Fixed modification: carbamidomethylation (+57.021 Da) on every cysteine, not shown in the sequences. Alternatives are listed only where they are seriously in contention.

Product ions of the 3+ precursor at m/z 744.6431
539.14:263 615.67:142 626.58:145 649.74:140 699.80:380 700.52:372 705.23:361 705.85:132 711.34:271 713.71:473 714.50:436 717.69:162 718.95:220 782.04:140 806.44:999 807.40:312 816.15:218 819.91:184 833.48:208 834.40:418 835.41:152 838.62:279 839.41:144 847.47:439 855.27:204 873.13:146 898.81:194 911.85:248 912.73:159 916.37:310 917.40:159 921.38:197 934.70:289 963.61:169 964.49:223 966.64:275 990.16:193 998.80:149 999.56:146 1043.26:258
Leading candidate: (fo)-MHSMNGFMYGNQPGLTMCK - 35%
Peaks accounted for:
m/z 649.74: b11²⁺
m/z 700.52: y12²⁺
m/z 713.71: b12²⁺
m/z 782.04: b14-H2O²⁺
m/z 806.44: y7
m/z 807.40: y7 iso1
m/z 833.48: b7
m/z 838.62: b15-H2O²⁺
m/z 847.47: b15²⁺
m/z 934.70: y8
m/z 963.61: b17²⁺
m/z 964.49: b8

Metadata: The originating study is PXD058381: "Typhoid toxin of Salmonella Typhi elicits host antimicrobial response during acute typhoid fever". Source species: Homo sapiens. The sample: material: blood plasma, immunodepleted of 14 abundant proteins. The protein sample was treated with trypsin for digestion. Spectra from LTQ Orbitrap Elite, fragmentation method CID. Fragment m/z values are accurate only to about 0.5.